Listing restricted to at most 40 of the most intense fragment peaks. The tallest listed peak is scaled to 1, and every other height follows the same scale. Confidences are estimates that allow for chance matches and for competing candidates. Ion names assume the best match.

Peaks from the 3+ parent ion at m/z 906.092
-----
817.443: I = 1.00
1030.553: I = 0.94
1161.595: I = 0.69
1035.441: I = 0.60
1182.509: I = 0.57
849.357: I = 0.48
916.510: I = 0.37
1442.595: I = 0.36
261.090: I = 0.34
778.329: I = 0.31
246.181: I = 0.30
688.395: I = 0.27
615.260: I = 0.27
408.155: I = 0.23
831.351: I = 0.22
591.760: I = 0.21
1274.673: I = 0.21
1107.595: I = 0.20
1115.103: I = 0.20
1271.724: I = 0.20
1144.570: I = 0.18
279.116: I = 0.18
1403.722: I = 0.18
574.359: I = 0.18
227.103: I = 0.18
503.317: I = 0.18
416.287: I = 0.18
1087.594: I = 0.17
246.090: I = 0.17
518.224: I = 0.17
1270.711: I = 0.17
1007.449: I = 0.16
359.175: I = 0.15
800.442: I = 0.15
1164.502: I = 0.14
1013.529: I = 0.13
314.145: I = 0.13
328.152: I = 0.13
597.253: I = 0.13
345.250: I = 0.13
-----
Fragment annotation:
y2	246.181
y3	345.250
y4	416.287
y5	503.317
y6	574.359
y7	688.395
y8	817.443
y9	916.510
y10	1030.553
y11	1161.595
y12	1274.673
y13	1403.722
b2	227.103
b3	328.152
b6	615.260
b7	778.329
b8	849.357
b9	1035.441
b10	1182.509
b12	1442.595
y10-17	1013.529
y11-17	1144.570
b6-18	597.253
b8-18	831.351
b10-18	1164.502
a9	1007.449
int(MN)	246.090
int(ME)	261.090
int(FM)	279.116
int(LMN)	359.175
Shortlist: {"PETASEYAWFMELMNVENASAVVK": "near certain"}
Mods: none | Elemental formula: C121H182N28O39S2 | Intensity explained: 84% | Specificity: one end was not made by the enzyme | Stretches of unproven order: P1-E2, A4-E6, V23-K24

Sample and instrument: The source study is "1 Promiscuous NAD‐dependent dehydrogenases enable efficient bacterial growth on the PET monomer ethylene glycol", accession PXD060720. Biological source: Paracoccus denitrificans SD1. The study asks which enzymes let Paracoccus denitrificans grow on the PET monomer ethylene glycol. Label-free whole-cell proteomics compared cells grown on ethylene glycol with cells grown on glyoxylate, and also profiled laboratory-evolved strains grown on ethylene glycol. Conditions of this sample: material: cells. The enzyme used for digestion was trypsin. Instrument: Orbitrap Exploris 480, HCD.